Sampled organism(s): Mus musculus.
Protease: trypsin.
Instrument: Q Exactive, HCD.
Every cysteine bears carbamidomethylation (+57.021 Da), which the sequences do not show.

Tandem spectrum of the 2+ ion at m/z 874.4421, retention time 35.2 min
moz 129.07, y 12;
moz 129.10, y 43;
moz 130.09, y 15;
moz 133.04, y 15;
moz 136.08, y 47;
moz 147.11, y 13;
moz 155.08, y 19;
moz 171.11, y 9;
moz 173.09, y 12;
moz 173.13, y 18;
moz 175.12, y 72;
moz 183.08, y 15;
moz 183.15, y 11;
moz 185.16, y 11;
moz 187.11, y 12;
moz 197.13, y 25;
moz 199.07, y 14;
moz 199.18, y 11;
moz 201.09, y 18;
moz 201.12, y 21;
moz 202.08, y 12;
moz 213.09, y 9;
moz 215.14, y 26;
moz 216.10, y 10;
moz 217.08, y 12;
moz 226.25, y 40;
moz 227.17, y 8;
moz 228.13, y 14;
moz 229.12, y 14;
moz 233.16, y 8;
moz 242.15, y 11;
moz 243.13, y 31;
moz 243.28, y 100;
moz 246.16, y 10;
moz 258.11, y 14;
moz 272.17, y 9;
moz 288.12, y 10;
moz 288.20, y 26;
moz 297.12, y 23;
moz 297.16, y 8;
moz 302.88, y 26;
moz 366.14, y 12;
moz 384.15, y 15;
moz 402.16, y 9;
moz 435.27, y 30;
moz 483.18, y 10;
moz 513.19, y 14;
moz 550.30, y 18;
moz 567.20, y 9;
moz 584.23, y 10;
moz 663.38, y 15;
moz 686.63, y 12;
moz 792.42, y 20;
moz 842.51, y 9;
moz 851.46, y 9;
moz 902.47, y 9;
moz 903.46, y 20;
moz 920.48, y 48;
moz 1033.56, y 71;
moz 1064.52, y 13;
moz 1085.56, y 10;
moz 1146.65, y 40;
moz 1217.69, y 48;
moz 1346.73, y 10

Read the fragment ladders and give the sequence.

Taking the precursor at m/z 874.4421 with its charge of 2+, we get a neutral mass of 1746.870 Da.

The y series goes from the C-terminus, and its starting value is water plus a proton (19.018):
y1 175.12: +156.10 = R
y2 288.20: +113.08 = L/I
y3 435.27: +147.07 = F
y4 550.30: +115.03 = D
y5 663.38: +113.08 = L/I
y6 792.42: +129.04 = E
y7 920.48: +128.06 = Q
y8 1033.56: +113.08 = L/I
y9 1146.65: +113.09 = L/I
y10 1217.69: +71.04 = A
y11 1346.73: +129.04 = E
MH+ minus the last y ion: 401.15 = a gap, not read here

From the N-terminus, the b series, with one proton (1.007) as its origin:
b2 201.09: +200.08 = a mass that would fit A + E
b4 402.16: +201.07 = a mass that would fit N + S

These singly charged ions give only part of the sequence: {200.08}{201.07}EALLQELDFLR. Each L may be isoleucine.

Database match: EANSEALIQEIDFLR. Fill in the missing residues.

EA weighs 200.080, for the gap of 200.08.
NS weighs 201.075, for the gap of 201.07.
Total: 1746.879 Da calculated, 1746.870 Da from the precursor.

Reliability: confident
Annotated peaks:
173.09,a(2)
175.12,y(1)
183.08,b(2)-H2O
199.07,internal SE-H2O
199.18,internal LI-CO
201.09,b(2)
201.12,internal ID-CO
202.08,internal NS
215.14,internal EI-CO
217.08,internal SE
227.17,internal LI
229.12,internal ID
242.15,internal IQ
243.13,internal EI
258.11,internal QE
288.12,internal SEA
288.20,y(2)
297.12,b(3)-H2O
384.15,b(4)-H2O
402.16,b(4)
435.27,y(3)
513.19,b(5)-H2O
550.30,y(4)
584.23,b(6)-H2O
663.38,y(5)
792.42,y(6)
902.47,y(7)-H2O
903.46,y(7)-NH3
920.48,y(7)
1033.56,y(8)
1146.65,y(9)
1217.69,y(10)
1346.73,y(11)